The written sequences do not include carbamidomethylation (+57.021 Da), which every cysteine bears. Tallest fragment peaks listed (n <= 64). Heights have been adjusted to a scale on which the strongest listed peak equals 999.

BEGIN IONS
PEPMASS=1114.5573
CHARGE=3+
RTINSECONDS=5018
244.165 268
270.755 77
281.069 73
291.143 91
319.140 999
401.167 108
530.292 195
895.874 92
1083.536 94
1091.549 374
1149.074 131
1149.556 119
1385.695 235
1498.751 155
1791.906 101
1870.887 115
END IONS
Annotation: y2 +PK = 244.165; y5 +SQA = 530.292; y13 = 1385.695; y21^2 = 1091.549; y22^2 +D = 1149.074; b3 +NGF = 319.140; a3 = 291.143; int K[Acetyl]DD = 401.167
Putative IDs:
1. NGFIQSLK[Acetyl]DDPSQSANVLGEAQKLNDSQAPK - 60%
2. another sequence or form - 40%
Measured neutral mass: 3340.650 Da

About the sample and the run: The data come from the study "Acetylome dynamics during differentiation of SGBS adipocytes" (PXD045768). The specimen is from Homo sapiens. Sample details: strain: SGBS; material: differentiating adipocytes (cells); treatment: adipogenic differentiation; extract: acetyl-lysine immunoaffinity enriched peptides. The digest was prepared with trypsin. Data were collected on Q Exactive HF.